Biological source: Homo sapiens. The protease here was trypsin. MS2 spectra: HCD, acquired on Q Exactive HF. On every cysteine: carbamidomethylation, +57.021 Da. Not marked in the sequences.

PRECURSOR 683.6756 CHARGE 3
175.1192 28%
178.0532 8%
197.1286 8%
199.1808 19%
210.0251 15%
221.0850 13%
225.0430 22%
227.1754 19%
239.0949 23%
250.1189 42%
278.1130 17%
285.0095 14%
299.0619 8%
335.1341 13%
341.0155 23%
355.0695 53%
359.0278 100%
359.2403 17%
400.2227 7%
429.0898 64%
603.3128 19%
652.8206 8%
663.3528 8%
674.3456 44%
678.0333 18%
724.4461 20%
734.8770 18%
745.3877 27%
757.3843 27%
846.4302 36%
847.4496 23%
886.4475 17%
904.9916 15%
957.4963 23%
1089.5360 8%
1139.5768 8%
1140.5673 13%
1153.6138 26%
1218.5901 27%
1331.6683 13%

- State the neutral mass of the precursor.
  Mass (neutral) 2048.005 Da, computed as (m/z − 1.00728) × 3.

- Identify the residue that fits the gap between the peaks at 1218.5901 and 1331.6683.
  The two peaks differ by 113.0782; this matches leucine or isoleucine (L/I), residue mass 113.0841.

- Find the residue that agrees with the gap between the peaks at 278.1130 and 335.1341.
  Subtraction gives 57.0211, which matches the residue mass of glycine (G) (57.0215).

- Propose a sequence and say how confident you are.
  NYGFVHIEDKTAAEDAIR, 99%

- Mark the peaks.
  175.1192 = y1, 250.1189 = a2, 278.1130 = b2, 335.1341 = b3, 359.2403 = y3, 603.3128 = y5, 652.8206 = b11^2, 674.3456 = y6, 734.8770 = y13^2, 745.3877 = y7, 846.4302 = y8, 886.4475 = y16^2, 957.4963 = y9-NH3, 1089.5360 = y10, 1218.5901 = y11, 1331.6683 = y12

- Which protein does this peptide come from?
  RNA-binding protein 4B (RBM4B, Q9BQ04), residues 36 to 53 (shared; other genes: 1).

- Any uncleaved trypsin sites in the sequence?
  The peptide has 1, after K10.